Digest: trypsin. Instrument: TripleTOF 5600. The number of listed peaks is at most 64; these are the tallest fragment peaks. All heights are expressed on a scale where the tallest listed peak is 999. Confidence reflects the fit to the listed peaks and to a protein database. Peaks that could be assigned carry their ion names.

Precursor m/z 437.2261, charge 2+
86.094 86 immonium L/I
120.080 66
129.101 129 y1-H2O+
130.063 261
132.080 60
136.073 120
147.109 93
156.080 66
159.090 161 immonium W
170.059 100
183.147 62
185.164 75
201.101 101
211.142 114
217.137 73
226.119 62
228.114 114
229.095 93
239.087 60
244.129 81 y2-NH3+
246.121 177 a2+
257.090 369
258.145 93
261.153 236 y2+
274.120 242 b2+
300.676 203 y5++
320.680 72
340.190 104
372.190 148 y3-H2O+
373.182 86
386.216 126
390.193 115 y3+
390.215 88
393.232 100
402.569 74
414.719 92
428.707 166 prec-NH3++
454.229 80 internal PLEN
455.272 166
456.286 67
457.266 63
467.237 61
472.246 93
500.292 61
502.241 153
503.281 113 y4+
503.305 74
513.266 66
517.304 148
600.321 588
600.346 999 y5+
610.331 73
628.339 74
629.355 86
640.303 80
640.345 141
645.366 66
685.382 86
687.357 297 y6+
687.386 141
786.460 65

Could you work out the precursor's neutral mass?
872.438 Da, obtained as 2 × (m/z − 1.00728).

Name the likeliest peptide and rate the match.
WSPLENK, firm, 99%